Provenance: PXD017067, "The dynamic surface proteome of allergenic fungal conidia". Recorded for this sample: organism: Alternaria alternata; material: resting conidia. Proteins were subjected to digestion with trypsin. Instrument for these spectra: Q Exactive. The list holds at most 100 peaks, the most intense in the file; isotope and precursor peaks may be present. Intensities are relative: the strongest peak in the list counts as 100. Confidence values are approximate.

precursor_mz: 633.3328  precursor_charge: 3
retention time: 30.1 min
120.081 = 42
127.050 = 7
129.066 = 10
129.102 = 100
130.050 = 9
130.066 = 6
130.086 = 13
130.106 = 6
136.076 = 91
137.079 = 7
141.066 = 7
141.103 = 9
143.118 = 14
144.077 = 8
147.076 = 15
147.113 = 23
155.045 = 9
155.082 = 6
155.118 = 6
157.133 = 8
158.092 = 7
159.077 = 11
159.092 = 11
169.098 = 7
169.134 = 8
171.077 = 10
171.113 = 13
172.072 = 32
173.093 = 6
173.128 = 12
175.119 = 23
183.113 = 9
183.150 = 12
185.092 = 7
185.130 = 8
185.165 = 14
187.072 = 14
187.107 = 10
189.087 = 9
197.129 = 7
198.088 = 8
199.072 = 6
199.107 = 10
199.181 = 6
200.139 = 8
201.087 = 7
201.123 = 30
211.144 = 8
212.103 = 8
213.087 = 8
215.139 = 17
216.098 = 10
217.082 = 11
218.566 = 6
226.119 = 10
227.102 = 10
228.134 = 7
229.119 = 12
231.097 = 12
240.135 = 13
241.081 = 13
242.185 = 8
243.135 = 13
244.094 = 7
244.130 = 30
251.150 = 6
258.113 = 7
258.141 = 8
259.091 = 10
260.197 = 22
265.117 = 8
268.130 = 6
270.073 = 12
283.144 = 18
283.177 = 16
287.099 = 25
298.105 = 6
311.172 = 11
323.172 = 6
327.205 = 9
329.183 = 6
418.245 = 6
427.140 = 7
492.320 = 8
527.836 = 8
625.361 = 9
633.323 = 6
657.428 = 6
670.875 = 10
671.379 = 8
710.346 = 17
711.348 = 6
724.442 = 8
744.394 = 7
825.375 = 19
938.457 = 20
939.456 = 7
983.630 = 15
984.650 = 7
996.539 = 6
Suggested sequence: NGDIEEADAPTKAVQVLK (good)
Error: -1.4 ppm; Bond coverage: 7 of 17; Neutral mass: 1896.977 Da; Peptide ends: one end was not made by the enzyme
Explained peaks:
129.102,y1-H2O
172.072,b2
287.099,b3
147.113,y1
260.197,y2
983.630,y9
130.086,y1-NH3
270.073,b3-NH3
155.045,b2-NH3
492.320,y9++
144.077,a2
527.836,y10++
242.185,y2-H2O
657.428,y6